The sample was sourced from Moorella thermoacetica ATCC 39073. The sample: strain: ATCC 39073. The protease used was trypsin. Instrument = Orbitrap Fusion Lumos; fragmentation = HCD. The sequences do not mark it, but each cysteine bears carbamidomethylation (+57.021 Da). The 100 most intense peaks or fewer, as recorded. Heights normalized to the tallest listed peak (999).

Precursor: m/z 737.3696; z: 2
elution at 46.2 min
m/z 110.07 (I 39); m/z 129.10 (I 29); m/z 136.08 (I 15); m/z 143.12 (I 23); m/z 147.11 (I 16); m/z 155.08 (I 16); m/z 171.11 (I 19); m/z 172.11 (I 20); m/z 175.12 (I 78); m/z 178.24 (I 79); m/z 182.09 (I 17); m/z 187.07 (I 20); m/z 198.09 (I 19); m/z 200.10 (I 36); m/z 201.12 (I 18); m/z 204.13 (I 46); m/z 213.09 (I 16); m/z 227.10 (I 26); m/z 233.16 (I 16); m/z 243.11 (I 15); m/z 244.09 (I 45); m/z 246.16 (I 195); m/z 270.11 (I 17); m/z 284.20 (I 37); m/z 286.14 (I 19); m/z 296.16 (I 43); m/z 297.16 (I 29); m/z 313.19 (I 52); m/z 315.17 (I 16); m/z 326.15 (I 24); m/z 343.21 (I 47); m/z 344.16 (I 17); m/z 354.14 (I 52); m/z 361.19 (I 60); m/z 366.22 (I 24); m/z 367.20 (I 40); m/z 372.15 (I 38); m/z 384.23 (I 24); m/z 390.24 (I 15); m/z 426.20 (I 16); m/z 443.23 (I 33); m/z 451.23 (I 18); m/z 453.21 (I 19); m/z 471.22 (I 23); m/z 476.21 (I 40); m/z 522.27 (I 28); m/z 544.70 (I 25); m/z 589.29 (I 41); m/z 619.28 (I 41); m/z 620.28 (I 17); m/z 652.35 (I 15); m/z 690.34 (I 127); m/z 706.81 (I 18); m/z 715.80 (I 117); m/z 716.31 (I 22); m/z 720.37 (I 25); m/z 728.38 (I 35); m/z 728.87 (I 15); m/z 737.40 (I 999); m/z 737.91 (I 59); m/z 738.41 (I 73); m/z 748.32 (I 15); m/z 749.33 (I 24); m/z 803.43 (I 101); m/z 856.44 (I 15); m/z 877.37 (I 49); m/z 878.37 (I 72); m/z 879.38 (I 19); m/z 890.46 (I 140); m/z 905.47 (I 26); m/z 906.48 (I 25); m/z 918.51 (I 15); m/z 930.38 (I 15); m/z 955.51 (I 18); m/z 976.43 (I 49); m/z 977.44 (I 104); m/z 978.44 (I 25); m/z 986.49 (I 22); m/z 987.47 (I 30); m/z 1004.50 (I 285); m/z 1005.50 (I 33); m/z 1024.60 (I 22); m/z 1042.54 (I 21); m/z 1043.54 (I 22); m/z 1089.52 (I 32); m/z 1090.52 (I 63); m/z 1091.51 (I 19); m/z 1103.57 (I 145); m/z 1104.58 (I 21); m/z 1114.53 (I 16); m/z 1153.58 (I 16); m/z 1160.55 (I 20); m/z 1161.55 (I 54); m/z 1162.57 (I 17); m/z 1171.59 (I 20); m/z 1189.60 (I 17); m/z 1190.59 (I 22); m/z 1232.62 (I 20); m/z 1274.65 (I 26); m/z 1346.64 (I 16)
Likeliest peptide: GAGGQVNSLTLDDAR
Assignment confidence: near certain
Mods: none | Calculated mass: 1472.7219 Da | Precursor mass error: +1.8 ppm | Bond coverage: 11 of 14 | From protein: Macrolide export ATP-binding/permease protein MacB (macB_2, A0A1J5NF90) | Position in protein: 74-88 | Protein's organism: Neomoorella thermoacetica | Precursor neutral mass: 1472.725 Da | Residues whose order the peaks leave open: G1-G4
Interpreted peaks:
1004.50 → y9
246.16 → y2
1103.57 → y10
890.46 → y8
690.34 → y6
803.43 → y7
175.12 → y1
361.19 → y3
354.14 → b5-NH3
589.29 → y5
476.21 → y4
1005.50 → y9 isotope
987.47 → y9-NH3
986.49 → y9-H2O
1104.58 → y10 isotope
453.21 → b6-NH3
344.16 → y3-NH3
315.17 → int. NSL
243.11 → b4
Probable co-eluting peptide: QALALVEEGSNDAR, charge 2, m/z 736.87; its peaks: b2 200.10, b3 313.19, b4 384.23, y8 877.37, y9 976.43, y10 1089.52, y11 1160.55